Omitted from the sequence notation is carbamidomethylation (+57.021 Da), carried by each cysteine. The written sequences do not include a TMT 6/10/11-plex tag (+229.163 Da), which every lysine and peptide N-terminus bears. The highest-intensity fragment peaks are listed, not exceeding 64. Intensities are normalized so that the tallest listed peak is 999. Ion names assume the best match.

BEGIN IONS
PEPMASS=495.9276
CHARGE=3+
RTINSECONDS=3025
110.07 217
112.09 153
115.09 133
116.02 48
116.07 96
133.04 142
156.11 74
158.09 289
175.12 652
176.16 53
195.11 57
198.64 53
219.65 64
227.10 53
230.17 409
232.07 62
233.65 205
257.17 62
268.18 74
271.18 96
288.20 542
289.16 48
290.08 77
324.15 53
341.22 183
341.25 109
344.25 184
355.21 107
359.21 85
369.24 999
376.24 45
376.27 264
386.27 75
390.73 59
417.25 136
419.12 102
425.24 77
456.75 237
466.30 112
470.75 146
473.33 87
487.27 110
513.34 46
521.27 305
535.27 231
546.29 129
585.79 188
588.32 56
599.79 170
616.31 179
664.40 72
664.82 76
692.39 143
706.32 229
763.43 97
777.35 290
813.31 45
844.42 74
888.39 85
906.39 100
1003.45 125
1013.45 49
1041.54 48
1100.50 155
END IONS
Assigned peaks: imm. R-NH3 = 112.09 | imm. C(cam) = 133.04 | y1-NH3 = 158.09 | y1 = 175.12 | internal PP = 195.11 | internal PE = 227.10 | cleaved tag = 230.17 | internal AC = 232.07 | b2-NH3++ = 233.65 | y2-NH3 = 271.18 | y2 = 288.20 | internal CE = 290.08 | internal PPE = 324.15 | b4++ = 355.21 | b1 = 386.27 | b5++ = 390.73 | y3 = 417.25 | internal CEE = 419.12 | b2-NH3 = 466.30 | b6++ = 470.75 | b7++ = 535.27 | y4 = 546.29 | b8++ = 599.79 | b4-NH3 = 692.39 | y5 = 706.32 | b5-NH3 = 763.43 | y6 = 777.35 | y7-H2O = 888.39 | y7 = 906.39 | y8 = 1003.45 | y9 = 1100.50
Candidate peptides: {"RPPEACEELR": "99%"}
Modified residues: only the fixed ones
Molecular formula: C59[13C]4H105N18[15N]O20S
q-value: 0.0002
Species: Homo sapiens
Measured neutral mass: 1484.761 Da
Order taken from the database: none

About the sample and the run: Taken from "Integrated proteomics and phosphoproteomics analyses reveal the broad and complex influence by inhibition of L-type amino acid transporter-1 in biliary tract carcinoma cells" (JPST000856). The sample material stems from Homo sapiens. Conditions of this sample: strain: KKU-100; material: biliary tract cancer cells; extract: whole proteome. The protease here was trypsin. Mass spectrometer used: Q Exactive.